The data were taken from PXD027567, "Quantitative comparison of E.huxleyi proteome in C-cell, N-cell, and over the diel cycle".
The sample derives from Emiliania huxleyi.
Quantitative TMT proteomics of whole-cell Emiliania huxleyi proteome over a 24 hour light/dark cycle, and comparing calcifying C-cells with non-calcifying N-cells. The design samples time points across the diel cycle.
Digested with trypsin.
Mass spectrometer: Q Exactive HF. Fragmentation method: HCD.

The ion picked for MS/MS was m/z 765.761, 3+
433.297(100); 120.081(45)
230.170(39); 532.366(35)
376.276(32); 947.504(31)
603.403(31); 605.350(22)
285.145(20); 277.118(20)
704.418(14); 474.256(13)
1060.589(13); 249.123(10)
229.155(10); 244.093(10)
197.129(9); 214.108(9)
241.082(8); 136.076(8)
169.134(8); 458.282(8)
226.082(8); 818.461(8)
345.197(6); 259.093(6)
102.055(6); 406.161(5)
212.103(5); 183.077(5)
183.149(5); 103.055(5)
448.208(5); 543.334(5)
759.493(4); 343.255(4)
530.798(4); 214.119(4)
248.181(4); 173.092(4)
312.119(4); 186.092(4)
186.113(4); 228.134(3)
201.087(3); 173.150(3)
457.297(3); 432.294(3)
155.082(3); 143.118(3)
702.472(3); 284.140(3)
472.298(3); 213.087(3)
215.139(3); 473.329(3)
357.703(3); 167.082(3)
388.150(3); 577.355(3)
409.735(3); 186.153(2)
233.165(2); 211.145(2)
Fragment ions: y1 at 376.276 | y2 at 433.297 | y3 at 532.366 | y4 at 603.403 | y5 at 702.472 | y6 at 759.493 | b1 at 345.197 | b2 at 458.282 | b3 at 605.350 | b4 at 704.418 | b5 at 818.461 | b6 at 947.504 | b7 at 1060.589 | a3 at 577.355 | EA-CO internal at 173.092 | EA-H2O internal at 183.077 | EA internal at 201.087 | VN internal at 214.119 | NE-H2O internal at 226.082 | AGV internal at 228.134 | EE-H2O internal at 241.082 | NE internal at 244.093 | FE-CO internal at 249.123 | EE internal at 259.093 | FE internal at 277.118 | FEE-H2O internal at 388.150 | FEE internal at 406.161 | E immonium at 102.055 | F immonium at 120.081 | tag ion at 230.170
Likeliest peptide: [+229.1629]-DLFVNEIFEEAGVAVGK[+229.1629]
Estimated confidence: confident, 99%
Competing matches: none
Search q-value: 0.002
Source protein: Uncharacterized protein (EHUX00137_LOCUS28371, A0A7S3SX66)
Location: 99-115
Organism: Emiliania huxleyi
Termini: one end was not made by the enzyme